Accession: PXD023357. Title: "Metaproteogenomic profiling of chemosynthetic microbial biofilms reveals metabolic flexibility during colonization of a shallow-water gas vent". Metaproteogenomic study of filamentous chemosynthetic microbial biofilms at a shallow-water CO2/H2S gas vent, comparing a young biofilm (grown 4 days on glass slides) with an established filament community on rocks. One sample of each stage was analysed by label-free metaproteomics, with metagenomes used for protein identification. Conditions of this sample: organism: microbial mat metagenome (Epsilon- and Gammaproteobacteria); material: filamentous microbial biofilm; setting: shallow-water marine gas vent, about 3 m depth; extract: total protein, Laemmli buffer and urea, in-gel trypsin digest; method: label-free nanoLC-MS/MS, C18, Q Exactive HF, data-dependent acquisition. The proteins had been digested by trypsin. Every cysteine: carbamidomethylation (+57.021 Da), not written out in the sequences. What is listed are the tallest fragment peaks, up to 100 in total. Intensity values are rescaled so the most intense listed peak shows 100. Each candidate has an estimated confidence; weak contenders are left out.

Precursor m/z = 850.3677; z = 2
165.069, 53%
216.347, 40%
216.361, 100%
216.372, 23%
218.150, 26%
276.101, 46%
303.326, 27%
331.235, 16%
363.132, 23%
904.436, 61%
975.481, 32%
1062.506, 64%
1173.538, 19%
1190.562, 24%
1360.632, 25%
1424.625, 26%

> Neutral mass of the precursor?
1698.721 Da = 2 × (m/z − 1.00728).

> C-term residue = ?
Lysine, i.e. K.

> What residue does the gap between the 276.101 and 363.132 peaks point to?
Difference 87.031, in line with serine (S) (residue mass 87.032).

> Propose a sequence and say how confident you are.
M[Oxidation]QSM[Oxidation]QSASDNAGELAK
Chance of being right: 99%
Could also be: none

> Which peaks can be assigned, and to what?
y2 at 218.15 | b2 at 276.10 | y3 at 331.24 | b3 at 363.13 | y9 at 904.44 | y10 at 975.48 | y11 at 1062.51 | y12-NH3 at 1173.54 | y12 at 1190.56 | y14-CH4SO at 1360.63 | y14 at 1424.63

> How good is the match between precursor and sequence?
The error is +1.1 ppm relative to the theoretical m/z of 850.3667.

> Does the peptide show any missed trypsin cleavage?
Missed cleavages: none.

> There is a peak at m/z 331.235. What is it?
The m/z 331.235 peak is y3, meaning the last 3 residues (LAK), charge 1+.

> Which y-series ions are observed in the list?
y2, y3, y9, y10, y11, y12 and y14.